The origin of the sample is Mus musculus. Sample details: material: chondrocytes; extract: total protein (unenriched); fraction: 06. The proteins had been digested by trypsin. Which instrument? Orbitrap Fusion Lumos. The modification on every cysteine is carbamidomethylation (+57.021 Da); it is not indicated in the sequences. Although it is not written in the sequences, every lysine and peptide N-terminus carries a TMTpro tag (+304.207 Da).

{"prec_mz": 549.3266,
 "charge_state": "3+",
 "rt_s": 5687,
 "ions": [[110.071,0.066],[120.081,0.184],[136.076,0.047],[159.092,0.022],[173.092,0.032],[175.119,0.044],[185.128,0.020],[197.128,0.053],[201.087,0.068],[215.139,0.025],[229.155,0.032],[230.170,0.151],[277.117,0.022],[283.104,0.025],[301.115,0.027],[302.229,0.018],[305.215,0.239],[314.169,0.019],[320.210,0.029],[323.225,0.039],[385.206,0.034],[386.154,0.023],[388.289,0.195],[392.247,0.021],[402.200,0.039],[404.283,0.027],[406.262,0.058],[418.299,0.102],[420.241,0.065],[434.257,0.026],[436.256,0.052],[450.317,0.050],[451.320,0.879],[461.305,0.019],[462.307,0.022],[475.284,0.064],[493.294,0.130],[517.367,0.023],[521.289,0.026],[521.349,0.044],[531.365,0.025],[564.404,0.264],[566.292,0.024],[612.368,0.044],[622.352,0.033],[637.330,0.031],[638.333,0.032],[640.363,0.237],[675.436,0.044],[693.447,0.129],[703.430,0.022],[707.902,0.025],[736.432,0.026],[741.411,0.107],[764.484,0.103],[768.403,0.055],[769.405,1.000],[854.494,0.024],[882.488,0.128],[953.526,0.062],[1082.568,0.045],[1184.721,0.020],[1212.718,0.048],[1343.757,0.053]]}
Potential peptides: {"TSFEIAELK": "99%"}
Formula: C63[13C]14H126N12[15N]4O22 | Calculated mass: 1644.9584 Da | Mass error: -0.2 ppm | Intensity explained: 70% | Precursor neutral mass: 1644.958 Da
Assignments:
m/z 120.081: immonium F
m/z 173.092: int AE-CO
m/z 185.128: int IA
m/z 201.087: int AE
m/z 277.117: int FE
m/z 305.215: whole tag
m/z 314.169: int EIA
m/z 406.262: b1
m/z 451.320: y1
m/z 475.284: b2-H2O
m/z 493.294: b2
m/z 564.404: y2
m/z 612.368: a3
m/z 622.352: b3-H2O
m/z 640.363: b3
m/z 675.436: y3-H2O
m/z 693.447: y3
m/z 741.411: a4
m/z 764.484: y4
m/z 769.405: b4
m/z 854.494: a5
m/z 882.488: b5
m/z 953.526: b6
m/z 1082.568: b7